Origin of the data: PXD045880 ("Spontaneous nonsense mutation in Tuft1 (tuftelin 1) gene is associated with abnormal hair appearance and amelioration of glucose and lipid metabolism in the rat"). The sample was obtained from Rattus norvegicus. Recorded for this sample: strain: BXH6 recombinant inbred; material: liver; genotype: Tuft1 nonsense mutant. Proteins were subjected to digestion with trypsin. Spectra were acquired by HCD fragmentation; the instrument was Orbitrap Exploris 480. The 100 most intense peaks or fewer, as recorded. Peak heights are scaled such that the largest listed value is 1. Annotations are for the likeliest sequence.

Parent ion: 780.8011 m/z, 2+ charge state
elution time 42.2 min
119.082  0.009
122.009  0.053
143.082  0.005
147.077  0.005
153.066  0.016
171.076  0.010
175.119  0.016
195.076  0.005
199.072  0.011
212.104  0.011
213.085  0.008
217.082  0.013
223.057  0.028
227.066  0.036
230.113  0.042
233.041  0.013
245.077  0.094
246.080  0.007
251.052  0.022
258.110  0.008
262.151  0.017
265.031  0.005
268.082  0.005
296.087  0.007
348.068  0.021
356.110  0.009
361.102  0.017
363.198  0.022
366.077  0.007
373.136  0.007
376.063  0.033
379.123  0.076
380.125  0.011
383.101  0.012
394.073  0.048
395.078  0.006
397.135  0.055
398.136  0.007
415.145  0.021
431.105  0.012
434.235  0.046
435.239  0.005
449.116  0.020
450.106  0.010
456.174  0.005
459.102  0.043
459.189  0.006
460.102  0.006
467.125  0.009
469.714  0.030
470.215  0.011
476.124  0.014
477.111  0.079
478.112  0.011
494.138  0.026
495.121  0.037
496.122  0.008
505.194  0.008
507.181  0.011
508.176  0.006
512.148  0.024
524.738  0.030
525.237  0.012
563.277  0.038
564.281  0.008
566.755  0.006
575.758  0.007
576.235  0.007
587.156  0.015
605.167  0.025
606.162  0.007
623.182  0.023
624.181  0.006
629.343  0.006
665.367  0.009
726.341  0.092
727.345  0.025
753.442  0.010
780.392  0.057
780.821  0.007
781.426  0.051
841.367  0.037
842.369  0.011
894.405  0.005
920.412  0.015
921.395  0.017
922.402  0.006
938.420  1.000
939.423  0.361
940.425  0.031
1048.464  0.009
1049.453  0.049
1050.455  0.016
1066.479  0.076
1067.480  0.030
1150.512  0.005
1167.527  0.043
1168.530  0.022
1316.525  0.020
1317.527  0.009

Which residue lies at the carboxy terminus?
Arginine, symbol R.

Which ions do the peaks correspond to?
175.119  y1
212.104  int TQ-H2O
213.085  int PD
217.082  a2
223.057  int C[Methylthio]T-CO
227.066  b2-H2O
230.113  int TQ
233.041  int C[Methylthio]T-H2O
245.077  b2
246.080  b2 isotope
251.052  int C[Methylthio]T
262.151  y2
265.031  int DC[Methylthio]
363.198  y3
366.077  a3
376.063  b3-H2O
394.073  b3
395.078  b3 isotope
434.235  y4
435.239  y4 isotope
467.125  a4
469.714  y8 2+
470.215  y8 2+ isotope
477.111  b4-H2O
478.112  b4-H2O isotope
494.138  int DC[Methylthio]TQ
495.121  b4
496.122  b4 isotope
505.194  int PDYE
524.738  y9-H2O 2+
525.237  y9-H2O 2+ isotope
563.277  y5
564.281  y5 isotope
575.758  y10-NH3 2+
605.167  b5-H2O
623.182  b5
624.181  b5 isotope
726.341  y6
727.345  y6 isotope
841.367  y7
842.369  y7 isotope
920.412  y8-H2O
921.395  y8-NH3
922.402  y8-NH3 isotope
938.420  y8
939.423  y8 isotope
940.425  y8 2nd isotope
1048.464  y9-H2O
1049.453  y9-NH3
1050.455  y9-NH3 isotope
1066.479  y9
1067.480  y9 isotope
1167.527  y10
1168.530  y10 isotope
1316.525  y11
1317.527  y11 isotope

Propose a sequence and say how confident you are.
EDC[Methylthio]TQPDYEATSR
ID confidence: secure, 99%